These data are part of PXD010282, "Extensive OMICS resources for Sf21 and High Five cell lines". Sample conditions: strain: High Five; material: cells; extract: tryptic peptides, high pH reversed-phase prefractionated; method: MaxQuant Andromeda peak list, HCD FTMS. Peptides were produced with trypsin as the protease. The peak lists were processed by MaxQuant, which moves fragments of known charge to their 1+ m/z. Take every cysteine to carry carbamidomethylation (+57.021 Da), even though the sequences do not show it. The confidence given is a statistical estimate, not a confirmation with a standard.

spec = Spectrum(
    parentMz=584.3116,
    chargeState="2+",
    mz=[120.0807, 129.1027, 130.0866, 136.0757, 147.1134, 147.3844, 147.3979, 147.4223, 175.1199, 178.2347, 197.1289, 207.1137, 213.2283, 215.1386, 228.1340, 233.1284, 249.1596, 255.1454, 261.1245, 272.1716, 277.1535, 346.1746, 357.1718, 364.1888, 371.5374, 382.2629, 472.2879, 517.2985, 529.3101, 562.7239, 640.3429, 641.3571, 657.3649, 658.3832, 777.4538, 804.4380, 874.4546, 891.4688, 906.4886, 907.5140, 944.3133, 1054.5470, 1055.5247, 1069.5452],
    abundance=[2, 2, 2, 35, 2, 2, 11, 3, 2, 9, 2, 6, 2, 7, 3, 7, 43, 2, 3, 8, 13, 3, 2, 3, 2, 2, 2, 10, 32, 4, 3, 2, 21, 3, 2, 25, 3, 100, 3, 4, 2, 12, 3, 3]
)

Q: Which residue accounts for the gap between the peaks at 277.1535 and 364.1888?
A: The gap comes to 87.0353. The residue that fits is serine (S), residue mass 87.0320.

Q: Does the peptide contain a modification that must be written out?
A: No.

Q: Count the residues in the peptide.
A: Peptide length = 10 residues.

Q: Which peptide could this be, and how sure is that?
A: LYSFQGSLPR
Confidence: very strong

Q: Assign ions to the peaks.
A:
120.0807	immonium F
136.0757	immonium Y
175.1199	y1
249.1596	a2
255.1454	y2-NH3
272.1716	y2
277.1535	b2
346.1746	b3-H2O
364.1888	b3
472.2879	y4
529.3101	y5
640.3429	y6-NH3
657.3649	y6
804.4380	y7
874.4546	y8-NH3
891.4688	y8
1054.5470	y9

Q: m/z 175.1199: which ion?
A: The signal at m/z 175.1199 corresponds to y1, namely the last residue (R), charge 1+.

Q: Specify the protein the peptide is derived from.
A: carnitine O-palmitoyltransferase (LOC118261919, A0A9R0CTI1, Spodoptera frugiperda), residues 164 to 173 (other genes whose proteins hold it: 2).